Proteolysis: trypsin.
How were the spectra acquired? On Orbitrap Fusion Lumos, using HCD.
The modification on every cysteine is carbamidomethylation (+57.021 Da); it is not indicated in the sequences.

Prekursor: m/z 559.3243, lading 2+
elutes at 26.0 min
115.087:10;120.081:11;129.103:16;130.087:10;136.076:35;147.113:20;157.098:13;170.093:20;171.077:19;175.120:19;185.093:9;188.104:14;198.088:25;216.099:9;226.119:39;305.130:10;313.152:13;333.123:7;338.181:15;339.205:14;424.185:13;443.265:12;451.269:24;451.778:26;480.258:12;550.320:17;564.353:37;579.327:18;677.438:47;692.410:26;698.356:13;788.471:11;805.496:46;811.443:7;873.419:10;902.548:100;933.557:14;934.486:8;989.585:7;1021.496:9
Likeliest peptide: QSPQLLIYR (99%)
Formula: C51H84N14O14 | Monoisotopic mass: 1116.6291 Da | Precursor error: +4.4 ppm | Intensity explained: 69% | Peptide ends: one end was not made by the enzyme | Order not fixed by the main ion series: none
Peak annotations:
mz,ion
902.55,y7
677.44,y5
805.50,y6
226.12,int. PQ
564.35,y4
136.08,Imm-Y
451.78,y7^2+
198.09,b2-H2O
451.27,y3
175.12,y1
550.32,p-H2O^2+
338.18,y2
339.21,int. PQL
188.10,a2
424.19,b4-NH3
157.10,int. SP-CO
313.15,b3
443.27,y7-NH3^2+
788.47,y6-NH3
216.10,b2
185.09,int. SP
989.59,y8